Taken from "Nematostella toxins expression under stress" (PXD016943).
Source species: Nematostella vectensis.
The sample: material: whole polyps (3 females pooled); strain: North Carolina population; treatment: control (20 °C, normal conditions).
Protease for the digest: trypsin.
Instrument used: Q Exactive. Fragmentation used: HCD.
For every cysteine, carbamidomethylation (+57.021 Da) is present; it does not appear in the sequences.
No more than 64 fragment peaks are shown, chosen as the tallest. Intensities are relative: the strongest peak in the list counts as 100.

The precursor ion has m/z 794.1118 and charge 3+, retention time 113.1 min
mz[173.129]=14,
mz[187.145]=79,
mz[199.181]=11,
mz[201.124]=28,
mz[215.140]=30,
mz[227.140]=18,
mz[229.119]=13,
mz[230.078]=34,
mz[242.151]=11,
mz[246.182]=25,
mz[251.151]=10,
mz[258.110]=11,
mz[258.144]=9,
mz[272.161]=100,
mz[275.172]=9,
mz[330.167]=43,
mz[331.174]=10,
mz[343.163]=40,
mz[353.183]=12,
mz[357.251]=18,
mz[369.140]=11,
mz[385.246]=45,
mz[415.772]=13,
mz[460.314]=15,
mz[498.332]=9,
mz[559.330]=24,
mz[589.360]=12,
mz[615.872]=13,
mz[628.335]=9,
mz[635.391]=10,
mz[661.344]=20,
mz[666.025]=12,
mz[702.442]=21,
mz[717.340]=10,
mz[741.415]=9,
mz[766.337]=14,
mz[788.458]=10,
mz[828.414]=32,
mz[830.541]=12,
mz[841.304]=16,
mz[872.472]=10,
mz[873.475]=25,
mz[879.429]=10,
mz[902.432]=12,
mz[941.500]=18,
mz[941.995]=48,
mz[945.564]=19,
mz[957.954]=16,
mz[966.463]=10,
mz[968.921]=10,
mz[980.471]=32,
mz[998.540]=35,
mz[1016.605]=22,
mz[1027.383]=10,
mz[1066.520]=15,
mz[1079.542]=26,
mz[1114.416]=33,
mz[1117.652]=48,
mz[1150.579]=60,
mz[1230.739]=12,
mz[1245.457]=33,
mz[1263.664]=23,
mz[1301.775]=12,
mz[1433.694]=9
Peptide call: SALILHDDDVAITADKIETLVK (98%)
Molecular formula: C105H178N26O36; Theoretical neutral mass: 2379.2897 Da; Precursor error: +10.0 ppm; Backbone bonds with an ion: 16 of 21; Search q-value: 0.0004; Protein match: Large ribosomal subunit protein P1 (NEMVEDRAFT_v1g186829, A7S837); Species: Nematostella vectensis
Identified fragments:
mz,ion
272.161,b3
187.145,internal IT-28
1150.579,b11
1117.652,y10
941.995,y17^2+
385.246,b4
998.540,y18^2+
980.471,b9
215.140,internal IT
1079.542,b10
873.475,y16^2+
246.182,y2
559.330,y10^2+
1263.664,b12
1016.605,y9
702.442,y6
945.564,y8
357.251,a4
460.314,y4
415.772,y7^2+
615.872,y11^2+
1230.739,y11
1301.775,y12
589.360,y5
830.541,y7
251.151,internal LH
635.391,b6
741.415,y20^3+
498.332,b5